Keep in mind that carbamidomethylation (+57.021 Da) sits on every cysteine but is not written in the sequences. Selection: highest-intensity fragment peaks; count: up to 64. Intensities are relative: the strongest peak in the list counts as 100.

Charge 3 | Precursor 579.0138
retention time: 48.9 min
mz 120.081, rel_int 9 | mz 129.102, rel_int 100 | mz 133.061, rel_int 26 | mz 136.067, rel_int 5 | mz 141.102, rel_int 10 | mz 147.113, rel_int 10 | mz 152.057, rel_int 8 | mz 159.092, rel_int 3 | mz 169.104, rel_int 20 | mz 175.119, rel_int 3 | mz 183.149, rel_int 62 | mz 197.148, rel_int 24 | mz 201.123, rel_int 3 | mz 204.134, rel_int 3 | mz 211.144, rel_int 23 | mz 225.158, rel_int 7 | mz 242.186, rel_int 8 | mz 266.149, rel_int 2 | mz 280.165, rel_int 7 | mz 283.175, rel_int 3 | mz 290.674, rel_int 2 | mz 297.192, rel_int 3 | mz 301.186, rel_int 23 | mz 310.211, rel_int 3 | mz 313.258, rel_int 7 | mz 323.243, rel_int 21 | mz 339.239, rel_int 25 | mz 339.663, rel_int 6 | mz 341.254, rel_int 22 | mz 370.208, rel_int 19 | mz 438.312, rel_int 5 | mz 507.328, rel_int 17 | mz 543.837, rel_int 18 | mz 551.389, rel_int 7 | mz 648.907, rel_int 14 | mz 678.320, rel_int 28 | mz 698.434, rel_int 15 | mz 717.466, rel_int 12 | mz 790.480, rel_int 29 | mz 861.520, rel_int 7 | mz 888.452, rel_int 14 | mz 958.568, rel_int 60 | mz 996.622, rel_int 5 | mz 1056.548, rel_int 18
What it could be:
1) KLVPIKPAPLPLS[Phospho]PGK: 99%
Elemental formula: C80H140N19O21P | Cleavages seen: 10 of 15 | Taxon: Homo sapiens | Residues whose order the peaks leave open: K1-L2, P7-A8, P9-L10, P11-S13
Annotated peaks: [(129.10, "y1-18"), (958.57, "y10-98"), (790.48, "y8-98"), (678.32, "y6"), (339.24, "internal PIK"), (211.14, "b4-17(2+)"), (301.19, "y3"), (341.25, "b3"), (323.24, "b3-18"), (370.21, "y4-98"), (1056.55, "y10"), (543.84, "y11-98(2+)"), (507.33, "internal PIKPA"), (698.43, "y14-98(2+)"), (648.91, "y13-98(2+)"), (888.45, "y8"), (717.47, "b14-98(2+)"), (147.11, "y1"), (242.19, "b2"), (313.26, "a3"), (225.16, "b2-17"), (861.52, "y9-98"), (551.39, "b5"), (339.66, "y6(2+)"), (438.31, "b4"), (283.18, "y3-18"), (310.21, "internal LVP"), (297.19, "internal KPA"), (204.13, "y2"), (266.15, "internal PAP"), (290.67, "y6-98(2+)")]

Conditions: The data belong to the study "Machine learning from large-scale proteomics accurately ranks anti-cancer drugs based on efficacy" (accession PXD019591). Sample species: Homo sapiens. Recorded for this sample: material: cancer cell line. Digestion enzyme: trypsin. The measurements were made on Q Exactive Plus.